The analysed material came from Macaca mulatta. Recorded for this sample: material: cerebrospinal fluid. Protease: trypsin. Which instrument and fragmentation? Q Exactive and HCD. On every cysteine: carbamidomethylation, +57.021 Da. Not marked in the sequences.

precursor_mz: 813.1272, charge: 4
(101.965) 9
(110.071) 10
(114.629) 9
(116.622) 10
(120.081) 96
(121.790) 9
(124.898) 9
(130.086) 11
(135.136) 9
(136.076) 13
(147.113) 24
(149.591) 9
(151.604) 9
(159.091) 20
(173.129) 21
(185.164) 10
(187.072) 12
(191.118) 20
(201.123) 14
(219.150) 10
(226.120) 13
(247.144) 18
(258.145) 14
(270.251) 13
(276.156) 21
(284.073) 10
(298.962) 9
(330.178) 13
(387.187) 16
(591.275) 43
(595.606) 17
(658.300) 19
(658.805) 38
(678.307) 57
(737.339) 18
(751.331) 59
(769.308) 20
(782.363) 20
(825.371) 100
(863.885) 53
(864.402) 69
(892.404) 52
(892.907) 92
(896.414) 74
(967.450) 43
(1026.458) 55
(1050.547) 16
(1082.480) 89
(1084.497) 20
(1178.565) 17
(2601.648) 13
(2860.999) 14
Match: DGWHSWPIAHQWPQGPSTVDAAFSWEEK
Reliability: 90%
PTMs: none
Precursor error: +1.7 ppm
Explained intensity: 72%
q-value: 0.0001
Precursor neutral mass: 3248.480 Da
Stretches of unproven order: D1-W6, P7-Q11, P13-Q14, P16-V19, W25-E26
Fragment matches: 110.071 = imm H, 120.081 = imm F, 130.086 = y1-NH3, 147.113 = y1, 159.091 = imm W, 173.129 = internal-TV-CO, 187.072 = internal-DA, 201.123 = internal-TV, 226.120 = internal-PQ, 258.145 = y2-H2O, 276.156 = y2, 387.187 = y3-H2O, 591.275 = y4, 658.300 = b11^2+, 678.307 = y5, 751.331 = b12^2+, 769.308 = b6, 825.371 = y6, 863.885 = b14^2+, 892.404 = b15^2+, 892.907 = b15^2+ isotope, 896.414 = y7, 967.450 = y8, 1026.458 = b18-NH3^2+, 1082.480 = y9, 1084.497 = b19^2+